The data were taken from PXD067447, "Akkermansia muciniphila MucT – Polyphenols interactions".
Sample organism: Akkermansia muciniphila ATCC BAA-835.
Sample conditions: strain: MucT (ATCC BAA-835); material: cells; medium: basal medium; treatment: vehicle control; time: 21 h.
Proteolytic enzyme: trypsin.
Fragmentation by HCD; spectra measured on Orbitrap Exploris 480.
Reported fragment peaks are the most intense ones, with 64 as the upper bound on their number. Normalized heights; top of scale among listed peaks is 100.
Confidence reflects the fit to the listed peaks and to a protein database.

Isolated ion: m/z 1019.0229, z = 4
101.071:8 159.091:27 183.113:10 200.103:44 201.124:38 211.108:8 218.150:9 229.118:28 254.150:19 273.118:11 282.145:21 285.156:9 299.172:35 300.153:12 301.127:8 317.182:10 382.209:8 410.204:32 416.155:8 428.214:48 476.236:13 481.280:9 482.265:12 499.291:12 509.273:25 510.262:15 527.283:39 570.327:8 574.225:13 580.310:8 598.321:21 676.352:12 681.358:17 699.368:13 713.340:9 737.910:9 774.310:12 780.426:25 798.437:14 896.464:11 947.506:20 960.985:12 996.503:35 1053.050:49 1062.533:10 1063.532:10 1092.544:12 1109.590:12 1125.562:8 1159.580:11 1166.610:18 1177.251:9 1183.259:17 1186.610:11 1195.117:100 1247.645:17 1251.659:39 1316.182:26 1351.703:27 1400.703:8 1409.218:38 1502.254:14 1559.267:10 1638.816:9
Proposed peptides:
  EVAQVATVSANWDAEIGNIIAEAMDKVGKDGTITVEEAK (fairly confident, 90%)
Modifications: none | Calculated mass: 4072.0311 Da | Mass error: +7.7 ppm | Share of listed intensity explained: 87% | Protein match: Chaperonin GroEL (groEL, B2UKV8) | Location: 142-180 | Taxon: Akkermansia muciniphila | Residues the ladder does not order: E1-V2, A23-D25, K26-V27, G28-K29, G31-I33, T34-V35, A38-K39
Peak annotations: 1195.117 -> y23^2+ | 1053.050 -> y20^2+ | 428.214 -> b4 | 200.103 -> AQ internal | 527.283 -> b5 | 1251.659 -> y24^2+ | 1409.218 -> y27^2+ | 201.124 -> a2 | 299.172 -> VAQ internal | 996.503 -> y19^2+ | 410.204 -> b4-18 | 229.118 -> b2 | 159.091 -> immonium W | 1351.703 -> y26^2+ | 1316.182 -> y25^2+ | 509.273 -> b5-18 | 780.426 -> b8-18 | 282.145 -> b3-18 | 598.321 -> b6 | 947.506 -> y9 | 1166.610 -> y22^2+ | 1247.645 -> y12 | 681.358 -> b7-18 | 510.262 -> b5-17 | 798.437 -> b8 | 1502.254 -> y28^2+ | 699.368 -> b7 | 476.236 -> y4 | 1109.590 -> y21^2+ | 300.153 -> b3 | 1092.544 -> y31^3+ | 676.352 -> y6 | 960.985 -> y18^2+ | 499.291 -> a5 | 1186.610 -> y23-17^2+ | 896.464 -> y17^2+ | 273.118 -> SAN internal | 1063.532 -> y30^3+ | 1062.533 -> y10 | 1559.267 -> y29^2+ | 737.910 -> y14^2+ | 218.150 -> y2 | 285.156 -> IGN internal | 101.071 -> immonium Q | 1125.562 -> y32^3+ | 1400.703 -> y27-17^2+ | 580.310 -> b6-18 | 570.327 -> a6 | 211.108 -> b2-18 | 416.155 -> NWD internal